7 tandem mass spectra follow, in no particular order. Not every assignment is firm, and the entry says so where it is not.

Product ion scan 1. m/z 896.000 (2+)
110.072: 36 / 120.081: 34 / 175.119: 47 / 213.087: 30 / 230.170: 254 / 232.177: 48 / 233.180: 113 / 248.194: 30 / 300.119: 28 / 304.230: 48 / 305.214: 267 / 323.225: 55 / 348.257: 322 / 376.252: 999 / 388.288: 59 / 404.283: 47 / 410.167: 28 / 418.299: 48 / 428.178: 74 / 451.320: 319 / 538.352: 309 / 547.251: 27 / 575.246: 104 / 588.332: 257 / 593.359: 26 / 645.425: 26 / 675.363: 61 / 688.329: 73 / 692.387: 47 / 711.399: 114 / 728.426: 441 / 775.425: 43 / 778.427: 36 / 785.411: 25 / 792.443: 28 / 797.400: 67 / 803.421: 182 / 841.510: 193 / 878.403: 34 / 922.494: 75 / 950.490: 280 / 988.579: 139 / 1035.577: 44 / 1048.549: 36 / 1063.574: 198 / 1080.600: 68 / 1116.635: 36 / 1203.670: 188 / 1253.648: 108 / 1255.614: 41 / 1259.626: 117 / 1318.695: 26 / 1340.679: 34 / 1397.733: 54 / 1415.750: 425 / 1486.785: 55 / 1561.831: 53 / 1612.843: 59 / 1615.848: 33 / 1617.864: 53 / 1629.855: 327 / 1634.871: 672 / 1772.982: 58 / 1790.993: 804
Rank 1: (+304.21)-APDSQFIW(+3.99)SK(+304.21) [fairly high]
Mods: a TMTpro tag on the N-terminus, oxidation to kynurenine on W8 and a TMTpro tag on K10
Cleavages seen: 9 of 9
Fragment ions: 451.320 y1; 538.352 y2; 728.426 y3; 841.510 y4; 988.579 y5; 1116.635 y6; 1203.670 y7; 1318.695 y8; 1415.750 y9; 376.252 b1; 588.332 b3; 675.363 b4; 803.421 b5; 950.490 b6; 1063.574 b7; 1253.648 b8; 1340.679 b9; 711.399 y3-NH3; 1397.733 y9-H2O; 785.411 b5-H2O; 348.257 a1; 775.425 a5; 922.494 a6; 1035.577 a7; 1790.993 parent; 213.087 int PD; 300.119 int PDS; 428.178 int PDSQ; 575.246 int PDSQF; 688.329 int PDSQFI; 120.081 imm F; 305.214 whole tag

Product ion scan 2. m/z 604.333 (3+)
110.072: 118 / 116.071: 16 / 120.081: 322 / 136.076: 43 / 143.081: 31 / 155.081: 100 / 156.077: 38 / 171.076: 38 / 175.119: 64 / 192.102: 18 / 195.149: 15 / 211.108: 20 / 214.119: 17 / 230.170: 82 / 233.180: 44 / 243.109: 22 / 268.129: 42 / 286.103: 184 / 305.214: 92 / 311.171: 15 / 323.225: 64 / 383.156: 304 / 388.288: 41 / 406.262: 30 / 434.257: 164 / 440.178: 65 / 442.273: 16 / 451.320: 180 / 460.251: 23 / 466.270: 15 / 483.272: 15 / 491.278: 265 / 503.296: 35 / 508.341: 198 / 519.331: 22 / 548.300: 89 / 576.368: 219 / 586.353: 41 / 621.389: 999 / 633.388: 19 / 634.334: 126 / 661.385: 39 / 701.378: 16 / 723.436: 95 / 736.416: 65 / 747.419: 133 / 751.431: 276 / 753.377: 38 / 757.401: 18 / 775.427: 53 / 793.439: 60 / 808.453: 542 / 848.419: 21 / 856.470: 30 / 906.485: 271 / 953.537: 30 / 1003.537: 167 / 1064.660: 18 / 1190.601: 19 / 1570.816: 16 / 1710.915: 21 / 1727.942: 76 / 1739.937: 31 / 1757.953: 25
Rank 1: (+304.21)-EGLFGPP(+15.99)GDP(+15.99)GK(+304.21) [medium]
Fragment ions: 451.320 y1; 508.341 y2; 621.389 y3; 736.416 y4; 793.439 y5; 906.485 y6; 1003.537 y7; 434.257 b1; 491.278 b2; 751.431 b4; 808.453 b5; 1190.601 b9; 775.427 y5-H2O; 586.353 b3-H2O; 406.262 a1; 576.368 a3; 723.436 a4; 143.081 int P(+15.99)G-CO; 155.081 int GP; 171.076 int P(+15.99)G; 211.108 int PP(+15.99); 268.129 int GPP(+15.99); 286.103 int P(+15.99)GD; 383.156 int PP(+15.99)GD; 120.081 imm F; 305.214 whole tag

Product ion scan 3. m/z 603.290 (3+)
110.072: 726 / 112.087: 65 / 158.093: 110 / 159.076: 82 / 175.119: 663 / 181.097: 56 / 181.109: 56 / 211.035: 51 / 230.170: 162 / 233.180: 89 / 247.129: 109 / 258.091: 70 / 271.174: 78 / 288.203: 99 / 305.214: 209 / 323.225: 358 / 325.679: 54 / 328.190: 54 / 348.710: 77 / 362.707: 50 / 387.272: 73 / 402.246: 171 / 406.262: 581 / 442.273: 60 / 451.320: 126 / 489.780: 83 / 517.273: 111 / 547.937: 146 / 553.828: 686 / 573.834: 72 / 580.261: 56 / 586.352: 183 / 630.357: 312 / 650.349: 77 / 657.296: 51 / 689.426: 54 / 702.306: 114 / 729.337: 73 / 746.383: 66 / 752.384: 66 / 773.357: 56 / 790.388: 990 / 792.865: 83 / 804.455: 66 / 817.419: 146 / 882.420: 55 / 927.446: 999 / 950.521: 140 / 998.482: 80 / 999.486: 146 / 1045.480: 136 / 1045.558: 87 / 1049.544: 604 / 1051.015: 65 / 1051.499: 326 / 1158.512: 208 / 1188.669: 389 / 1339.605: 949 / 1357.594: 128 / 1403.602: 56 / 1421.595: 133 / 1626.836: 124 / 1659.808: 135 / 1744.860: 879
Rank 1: (+304.21)-TPM(+15.99)C(+57.02)AHC(+57.02)NQ(+0.98)VIR [medium]; (+304.21)-TPM(+15.99)C(+57.02)AHC(+57.02)N(+0.98)QVIR [very low]; (+304.21)-TP(+15.99)MC(+57.02)AHC(+57.02)NQ(+0.98)VIR [very low]
Fragment ions, taking the likeliest candidate: 175.119 y1; 288.203 y2; 387.272 y3; 630.357 y5; 790.388 y6; 927.446 y7; 998.482 y8; 1158.512 y9; 406.262 b1; 650.349 b3; 1421.595 b9; 158.093 y1-NH3; 271.174 y2-NH3; 773.357 y6-NH3; 586.352 b3-CH4SO; 746.383 b4-CH4SO; 817.419 b5-CH4SO; 1357.594 b9-CH4SO; 110.072 imm H; 112.087 imm R-NH3; 305.214 whole tag

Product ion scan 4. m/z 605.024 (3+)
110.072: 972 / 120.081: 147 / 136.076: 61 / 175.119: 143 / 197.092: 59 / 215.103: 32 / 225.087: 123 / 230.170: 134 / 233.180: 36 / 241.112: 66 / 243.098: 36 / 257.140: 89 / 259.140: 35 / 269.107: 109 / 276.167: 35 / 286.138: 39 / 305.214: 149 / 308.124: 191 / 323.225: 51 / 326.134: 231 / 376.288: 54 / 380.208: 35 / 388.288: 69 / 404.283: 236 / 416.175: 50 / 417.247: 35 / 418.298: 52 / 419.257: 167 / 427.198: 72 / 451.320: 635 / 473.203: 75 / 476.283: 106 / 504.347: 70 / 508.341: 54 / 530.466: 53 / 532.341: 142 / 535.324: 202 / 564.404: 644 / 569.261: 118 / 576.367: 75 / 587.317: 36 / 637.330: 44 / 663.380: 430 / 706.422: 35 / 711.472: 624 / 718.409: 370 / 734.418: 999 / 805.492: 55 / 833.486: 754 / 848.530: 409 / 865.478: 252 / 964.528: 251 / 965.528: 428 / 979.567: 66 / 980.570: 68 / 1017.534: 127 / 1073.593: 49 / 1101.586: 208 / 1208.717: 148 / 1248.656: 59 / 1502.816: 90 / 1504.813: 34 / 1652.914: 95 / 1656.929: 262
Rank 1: (+304.21)-VMQAVMHFLK(+304.21) via the M+1 peak [high]
Mods: a TMTpro tag on the N-terminus and a TMTpro tag on K10
Cleavages seen: 9 of 9
Fragment ions: 451.320 y1; 564.404 y2; 711.472 y3; 848.530 y4; 979.567 y5; 404.283 b1; 535.324 b2; 663.380 b3; 734.418 b4; 833.486 b5; 964.528 b6; 1101.586 b7; 1248.656 b8; 376.288 a1; 706.422 a4; 805.492 a5; 1073.593 a7; 241.112 int MH-CO; 269.107 int MH; 416.175 int MHF; 110.072 imm H; 120.081 imm F; 305.214 whole tag; 965.528 b6 iso1; 980.570 y5 iso1

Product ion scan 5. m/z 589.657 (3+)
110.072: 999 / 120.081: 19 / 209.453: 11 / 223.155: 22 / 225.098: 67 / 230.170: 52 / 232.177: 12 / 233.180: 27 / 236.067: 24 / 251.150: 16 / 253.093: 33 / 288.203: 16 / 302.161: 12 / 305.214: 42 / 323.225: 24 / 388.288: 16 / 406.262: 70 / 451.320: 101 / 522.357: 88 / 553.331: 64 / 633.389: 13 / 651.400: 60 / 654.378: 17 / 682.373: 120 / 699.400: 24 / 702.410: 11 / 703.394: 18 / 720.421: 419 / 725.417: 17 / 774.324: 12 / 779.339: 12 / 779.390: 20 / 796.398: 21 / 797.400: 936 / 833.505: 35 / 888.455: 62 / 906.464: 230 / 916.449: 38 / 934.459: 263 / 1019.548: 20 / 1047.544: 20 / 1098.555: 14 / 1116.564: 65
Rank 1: (+304.21)-TFEDHLS(-18.01)EAK(+304.21) [fairly high]
Mods: a TMTpro tag on the N-terminus, dehydration on S7 and a TMTpro tag on K10
Cleavages seen: 9 of 9
Fragment ions: 451.320 y1; 522.357 y2; 651.400 y3; 720.421 y4; 833.505 y5; 406.262 b1; 553.331 b2; 682.373 b3; 797.400 b4; 934.459 b5; 1047.544 b6; 1116.564 b7; 633.389 y3-H2O; 702.410 y4-H2O; 703.394 y4-NH3; 779.390 b4-H2O; 916.449 b5-H2O; 1098.555 b7-H2O; 654.378 a3; 906.464 a5; 1019.548 a6; 223.155 int HL-CO; 225.098 int DH-CO; 251.150 int HL; 253.093 int DH; 110.072 imm H; 120.081 imm F; 305.214 whole tag

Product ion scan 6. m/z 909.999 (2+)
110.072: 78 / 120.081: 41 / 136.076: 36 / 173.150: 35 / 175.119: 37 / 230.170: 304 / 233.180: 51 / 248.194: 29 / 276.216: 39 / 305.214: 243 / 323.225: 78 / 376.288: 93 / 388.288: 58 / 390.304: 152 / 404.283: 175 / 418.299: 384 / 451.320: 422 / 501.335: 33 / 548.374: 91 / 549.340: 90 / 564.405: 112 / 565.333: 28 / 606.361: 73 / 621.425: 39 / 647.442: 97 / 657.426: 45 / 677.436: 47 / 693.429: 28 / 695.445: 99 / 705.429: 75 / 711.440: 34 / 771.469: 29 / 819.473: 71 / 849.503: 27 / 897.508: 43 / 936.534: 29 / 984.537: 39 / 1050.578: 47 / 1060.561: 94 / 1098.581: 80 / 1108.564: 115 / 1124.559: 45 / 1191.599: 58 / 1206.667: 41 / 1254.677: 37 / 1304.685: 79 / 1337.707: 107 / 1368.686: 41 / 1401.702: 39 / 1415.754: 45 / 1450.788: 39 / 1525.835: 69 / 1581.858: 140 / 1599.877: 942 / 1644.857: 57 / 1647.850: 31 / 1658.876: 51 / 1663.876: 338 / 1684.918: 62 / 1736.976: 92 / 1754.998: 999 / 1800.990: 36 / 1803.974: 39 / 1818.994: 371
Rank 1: (+304.21)-LMGVNSSDM(+15.99)LK(+304.21) [medium]; (+304.21)-LM(+15.99)GVNSSDMLK(+304.21) [very low]
Fragment ions, taking the likeliest candidate: 451.320 y1; 564.405 y2; 711.440 y3; 1401.702 y10; 418.299 b1; 549.340 b2; 606.361 b3; 705.429 b4; 819.473 b5; 1108.564 b8; 1368.686 b10; 647.442 y3-CH4SO; 693.429 y3-H2O; 849.503 y5-CH4SO; 936.534 y6-CH4SO; 1050.578 y7-CH4SO; 1206.667 y9-CH4SO; 1337.707 y10-CH4SO; 1191.599 b9-CH4SO; 1304.685 b10-CH4SO; 390.304 a1; 677.436 a4; 1818.994 parent; 305.214 whole tag

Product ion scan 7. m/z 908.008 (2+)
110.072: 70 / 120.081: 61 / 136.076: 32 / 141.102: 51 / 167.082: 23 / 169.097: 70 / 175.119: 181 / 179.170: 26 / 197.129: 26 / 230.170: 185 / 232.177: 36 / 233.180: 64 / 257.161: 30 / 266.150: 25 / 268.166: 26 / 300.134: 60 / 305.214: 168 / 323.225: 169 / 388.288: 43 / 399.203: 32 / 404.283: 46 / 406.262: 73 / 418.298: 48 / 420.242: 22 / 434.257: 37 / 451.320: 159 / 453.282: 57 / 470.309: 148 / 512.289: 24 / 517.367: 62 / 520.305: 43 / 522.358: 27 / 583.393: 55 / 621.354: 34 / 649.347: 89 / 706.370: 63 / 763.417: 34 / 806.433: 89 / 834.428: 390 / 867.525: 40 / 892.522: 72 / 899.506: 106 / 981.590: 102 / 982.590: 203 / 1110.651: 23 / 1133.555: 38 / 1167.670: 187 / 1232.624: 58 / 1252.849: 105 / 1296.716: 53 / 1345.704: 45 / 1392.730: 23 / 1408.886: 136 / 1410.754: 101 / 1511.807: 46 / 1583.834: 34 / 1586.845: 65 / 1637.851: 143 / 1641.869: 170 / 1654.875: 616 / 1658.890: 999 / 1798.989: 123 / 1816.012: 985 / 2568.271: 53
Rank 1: (+304.21)-TNEGQPW(+15.99)VLPVVR [low]; (+304.21)-TNEGQP(+15.99)WVLPVVR [very low]
Fragment ions, taking the likeliest candidate: 175.119 y1; 470.309 y4; 583.393 y5; 981.590 y8; 406.262 b1; 520.305 b2; 649.347 b3; 706.370 b4; 834.428 b5; 1133.555 b7; 1232.624 b8; 1345.704 b9; 257.161 y2-NH3; 453.282 y4-NH3; 434.257 y7-NH3^2+; 1392.730 y12-NH3; 621.354 a3; 806.433 a5; 399.203 int PW(+15.99)V; 512.289 int PW(+15.99)VL; 305.214 whole tag

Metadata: Sample source (organism): Python bivittatus. Digest: trypsin. Run on Q Exactive HF-X. Multiply charged fragments may be listed at their singly charged m/z, since the data were charge-deconvoluted.